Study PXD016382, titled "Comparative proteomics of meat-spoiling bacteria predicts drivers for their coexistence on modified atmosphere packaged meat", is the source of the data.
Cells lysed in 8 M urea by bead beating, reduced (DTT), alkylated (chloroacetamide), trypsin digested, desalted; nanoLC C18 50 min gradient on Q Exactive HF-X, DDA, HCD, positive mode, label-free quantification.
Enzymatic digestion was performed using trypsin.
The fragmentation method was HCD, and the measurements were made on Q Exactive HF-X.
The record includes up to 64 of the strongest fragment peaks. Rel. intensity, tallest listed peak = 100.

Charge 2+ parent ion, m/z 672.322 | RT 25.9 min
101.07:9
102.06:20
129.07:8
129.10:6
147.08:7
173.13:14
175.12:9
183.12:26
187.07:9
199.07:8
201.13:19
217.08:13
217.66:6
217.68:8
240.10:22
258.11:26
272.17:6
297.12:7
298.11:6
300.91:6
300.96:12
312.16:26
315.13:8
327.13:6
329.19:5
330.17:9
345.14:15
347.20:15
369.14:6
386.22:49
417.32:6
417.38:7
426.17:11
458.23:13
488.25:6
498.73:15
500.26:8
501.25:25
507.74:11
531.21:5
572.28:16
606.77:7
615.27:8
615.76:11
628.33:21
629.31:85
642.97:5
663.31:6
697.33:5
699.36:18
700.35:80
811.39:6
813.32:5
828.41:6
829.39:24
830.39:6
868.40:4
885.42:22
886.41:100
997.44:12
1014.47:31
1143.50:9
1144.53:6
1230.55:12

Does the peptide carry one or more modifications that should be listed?
Reportable modification: yes; deamidation on N10.

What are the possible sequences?
LSEQGEAGAN[Deamidated]GGPR
Confidence: 0.98
Next best: nothing close

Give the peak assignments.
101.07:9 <immonium Q>
102.06:20 <immonium E>
129.07:8 <AG internal>
129.10:6 <?>
147.08:7 <?>
173.13:14 <a2+>
175.12:9 <y1+>
183.12:26 <b2-H2O+>
187.07:9 <GE internal>
199.07:8 <SE-H2O internal>
201.13:19 <b2+>
217.08:13 <SE internal>
217.66:6 <?>
217.68:8 <?>
240.10:22 <EQ-H2O internal>
258.11:26 <EQ internal>
272.17:6 <y2+>
297.12:7 <EQG-H2O internal>
298.11:6 <?>
300.91:6 <?>
300.96:12 <?>
312.16:26 <b3-H2O+>
315.13:8 <EQG internal>
327.13:6 <N[Deamidated]GGP internal>
329.19:5 <y3+>
330.17:9 <b3+>
345.14:15 <SEQ internal>
347.20:15 <?>
369.14:6 <?>
386.22:49 <y4+>
417.32:6 <?>
417.38:7 <?>
426.17:11 <?>
458.23:13 <b4+>
488.25:6 <?>
498.73:15 <y11-H2O++>
500.26:8 <?>
501.25:25 <y5+>
507.74:11 <y11++>
531.21:5 <?>
572.28:16 <y6+>
606.77:7 <y13-H2O++>
615.27:8 <?>
615.76:11 <?>
628.33:21 <?>
629.31:85 <y7+>
642.97:5 <?>
663.31:6 <prec-H2O++>
697.33:5 <b7-H2O+>
699.36:18 <?>
700.35:80 <y8+>
811.39:6 <?>
813.32:5 <?>
828.41:6 <?>
829.39:24 <y9+>
830.39:6 <?>
868.40:4 <y10-H2O+>
885.42:22 <?>
886.41:100 <y10+>
997.44:12 <b11-H2O+>
1014.47:31 <y11+>
1143.50:9 <y12+>
1144.53:6 <?>
1230.55:12 <y13+>

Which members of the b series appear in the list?
b2, b3 and b4.

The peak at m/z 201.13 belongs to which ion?
m/z 201.13: b2+, the first 2 residues (LS), charge 1+.

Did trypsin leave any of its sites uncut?
No.

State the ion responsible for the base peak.
Assignment for m/z 886.41: y10+, i.e. the last 10 residues (GEAGANGGPR), charge 1+.